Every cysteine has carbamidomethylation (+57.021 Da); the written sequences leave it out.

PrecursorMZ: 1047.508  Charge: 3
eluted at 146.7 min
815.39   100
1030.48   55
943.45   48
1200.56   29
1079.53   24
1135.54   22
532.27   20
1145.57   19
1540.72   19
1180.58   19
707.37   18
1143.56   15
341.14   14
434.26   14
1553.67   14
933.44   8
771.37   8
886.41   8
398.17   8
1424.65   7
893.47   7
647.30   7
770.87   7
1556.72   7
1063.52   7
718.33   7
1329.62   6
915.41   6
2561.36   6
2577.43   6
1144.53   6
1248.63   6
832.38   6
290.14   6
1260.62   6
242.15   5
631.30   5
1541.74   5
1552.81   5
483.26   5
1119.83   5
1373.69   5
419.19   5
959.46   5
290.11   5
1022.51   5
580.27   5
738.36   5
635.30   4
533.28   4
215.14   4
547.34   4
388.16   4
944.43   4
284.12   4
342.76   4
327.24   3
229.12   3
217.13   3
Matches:
1. KLEDCVSTLVDLTLEDETGESVCLSSLK	near certain, 99%
Modifications: only the fixed ones; Elemental formula: C131H222N32O52S2; Calculated mass: 3139.5152 Da; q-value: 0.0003; Measured neutral mass: 3139.502 Da; Order taken from the database: K1-S7, L9-V10, T13-L14, D16-E17, S21-V22, S25-K28
Explained peaks:
815.39   100 none
1030.48   55 none
943.45   48 none
1200.56   29 none
1079.53   24 y10
1135.54   22 none
532.27   20 none
1145.57   19 b10
1540.72   19 none
1180.58   19 y11
707.37   18 y6
1143.56   15 none
341.14   14 none
434.26   14 y4
1553.67   14 y14
933.44   8 b8
771.37   8 none
886.41   8 none
398.17   8 none
1424.65   7 y13
893.47   7 y8
647.30   7 none
770.87   7 none
1556.72   7 none
1063.52   7 none
718.33   7 none
1329.62   6 none
915.41   6 b8-18
2561.36   6 none
2577.43   6 none
1144.53   6 none
1248.63   6 none
832.38   6 b7
290.14   6 none
1260.62   6 b11
242.15   5 none
631.30   5 none
1541.74   5 none
1552.81   5 none
483.26   5 none
1119.83   5 none
1373.69   5 b12
419.19   5 none
959.46   5 none
290.11   5 none
1022.51   5 y9
580.27   5 none
738.36   5 none
635.30   4 none
533.28   4 none
215.14   4 none
547.34   4 y5
388.16   4 none
944.43   4 none
284.12   4 none
342.76   4 none
327.24   3 none
229.12   3 none
217.13   3 none

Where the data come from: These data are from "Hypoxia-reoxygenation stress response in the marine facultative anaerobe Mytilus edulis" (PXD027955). The material is from Mytilus edulis. Recorded for this sample: material: digestive gland mitochondria; extract: phosphoprotein enrichment; treatment: hypoxia-reoxygenation (10 min anoxia, 15 min reoxygenation). Protease: trypsin. Which instrument? Q Exactive.